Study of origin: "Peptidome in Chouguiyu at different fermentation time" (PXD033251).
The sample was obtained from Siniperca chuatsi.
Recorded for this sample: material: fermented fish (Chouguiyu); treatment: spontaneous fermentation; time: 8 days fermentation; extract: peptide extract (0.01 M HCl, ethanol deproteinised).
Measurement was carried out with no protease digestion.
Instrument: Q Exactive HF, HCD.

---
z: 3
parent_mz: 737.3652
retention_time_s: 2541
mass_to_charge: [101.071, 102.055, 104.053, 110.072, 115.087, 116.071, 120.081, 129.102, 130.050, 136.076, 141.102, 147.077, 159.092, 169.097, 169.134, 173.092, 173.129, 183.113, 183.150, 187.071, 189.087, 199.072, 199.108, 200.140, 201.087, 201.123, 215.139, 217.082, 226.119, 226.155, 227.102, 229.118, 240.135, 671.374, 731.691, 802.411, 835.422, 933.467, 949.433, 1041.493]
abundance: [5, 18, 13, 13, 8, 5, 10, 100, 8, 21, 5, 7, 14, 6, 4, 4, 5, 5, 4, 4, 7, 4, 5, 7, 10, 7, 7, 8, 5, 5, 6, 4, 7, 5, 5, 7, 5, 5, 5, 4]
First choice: KAITDAAMMAEELKKEQDTS
Probability: 0.90
Modified residues: none
Elemental formula: C91H156N24O35S2
Error: +5.9 ppm
Intensity explained: 23%
Backbone bonds with an ion: 6 of 19
Annotated peaks:
y_7	835.422
y_17^2	949.433
y_19^2	1041.493
b_2	200.140
b_7	671.374
b_8	802.411
y_2-H2O	189.087
b_2-NH3	183.113
parent-NH3^3	731.691
immonium Q	101.071
immonium E	102.055
immonium M	104.053